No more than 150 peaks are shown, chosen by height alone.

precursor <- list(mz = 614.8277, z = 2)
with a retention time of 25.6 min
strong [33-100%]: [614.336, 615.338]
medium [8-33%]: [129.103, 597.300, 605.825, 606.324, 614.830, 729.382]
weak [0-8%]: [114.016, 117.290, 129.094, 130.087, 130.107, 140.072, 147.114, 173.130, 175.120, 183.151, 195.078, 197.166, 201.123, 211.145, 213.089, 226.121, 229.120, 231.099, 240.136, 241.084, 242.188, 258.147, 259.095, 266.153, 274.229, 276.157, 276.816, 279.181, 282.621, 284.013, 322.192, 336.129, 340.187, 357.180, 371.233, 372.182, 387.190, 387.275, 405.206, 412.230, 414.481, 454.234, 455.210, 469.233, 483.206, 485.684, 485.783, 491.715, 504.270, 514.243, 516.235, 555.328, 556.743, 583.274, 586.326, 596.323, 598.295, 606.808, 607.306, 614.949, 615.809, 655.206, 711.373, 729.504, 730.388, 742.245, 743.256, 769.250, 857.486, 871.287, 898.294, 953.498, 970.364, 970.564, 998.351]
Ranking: {"EELKPQVEEK": "99%"}
Molecular formula: C53H89N13O20
Calculated mass: 1227.6347 Da
Intensity explained: 33%
Cleavages seen: 7 of 9
Protein's organism: Homo sapiens
Observed mass: 1227.641 Da
Annotation: y1-H2O at 129.103 | y1-NH3 at 130.087 | y1-H2O 13C at 130.107 | y1 at 147.114 | internal-VE-CO at 201.123 | internal-PQ at 226.121 | internal-VE at 229.120 | a2 at 231.099 | b2-H2O at 241.084 | internal-LK at 242.188 | y2-H2O at 258.147 | b2 at 259.095 | y2 at 276.157 | internal-QVE at 357.180 | internal-ELK at 371.233 | b3 at 372.182 | y3-H2O at 387.190 | y3 at 405.206 | internal-PQVE at 454.234 | y8++ at 485.783 | y4 at 504.270 | internal-PQVEE at 583.274 | precursor-H2O++ at 605.825 | precursor-H2O++ 13C at 606.324 | precursor++ at 614.830 | y6-H2O at 711.373 | y6 at 729.382 | y6 13C at 730.388 | y7 at 857.486 | b8 at 953.498 | y8 at 970.564

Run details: Derived from Homo sapiens. Fragmentation: HCD.